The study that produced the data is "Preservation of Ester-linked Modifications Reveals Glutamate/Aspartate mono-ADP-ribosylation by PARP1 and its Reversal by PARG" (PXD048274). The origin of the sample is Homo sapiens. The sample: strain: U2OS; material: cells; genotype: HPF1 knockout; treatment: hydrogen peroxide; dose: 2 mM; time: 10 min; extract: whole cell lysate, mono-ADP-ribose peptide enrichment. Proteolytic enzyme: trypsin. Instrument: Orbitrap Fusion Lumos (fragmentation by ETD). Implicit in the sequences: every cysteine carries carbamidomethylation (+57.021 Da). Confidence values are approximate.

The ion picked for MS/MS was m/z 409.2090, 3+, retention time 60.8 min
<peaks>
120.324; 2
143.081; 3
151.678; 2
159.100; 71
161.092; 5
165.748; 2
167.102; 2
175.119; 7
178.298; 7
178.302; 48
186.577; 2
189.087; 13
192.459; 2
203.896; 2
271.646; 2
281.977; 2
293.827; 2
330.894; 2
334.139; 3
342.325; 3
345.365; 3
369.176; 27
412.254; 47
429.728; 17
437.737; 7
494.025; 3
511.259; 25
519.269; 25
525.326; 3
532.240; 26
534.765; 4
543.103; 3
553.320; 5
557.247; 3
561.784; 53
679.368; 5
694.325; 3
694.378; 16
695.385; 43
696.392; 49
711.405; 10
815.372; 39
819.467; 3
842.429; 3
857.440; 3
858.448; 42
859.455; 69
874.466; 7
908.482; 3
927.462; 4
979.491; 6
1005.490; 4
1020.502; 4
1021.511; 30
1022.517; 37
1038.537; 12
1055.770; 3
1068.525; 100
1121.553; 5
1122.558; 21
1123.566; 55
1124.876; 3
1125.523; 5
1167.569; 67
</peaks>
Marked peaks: {"y1": 175.119, "y4": 525.326, "y5": 711.405, "y6": 874.466, "z1": 159.100, "z3": 412.254, "z5": 695.385, "z6": 858.448, "z6(2+)": 429.728, "z7": 1021.511, "z7(2+)": 511.259, "z8": 1122.558, "z8(2+)": 561.784, "c3": 369.176, "c4": 532.240, "c6": 815.372, "c8": 1068.525, "c8(2+)": 534.765, "z5+1": 696.392, "z6+1": 859.455, "z7+1": 1022.517, "z8+1": 1123.566}
Peptide call: STYYWPRPR
Assignment confidence: 99%
PTMs: none
Calculated mass: 1224.6040 Da
Mass error: +1.0 ppm
Explained intensity: 72%
Measured neutral mass: 1224.605 Da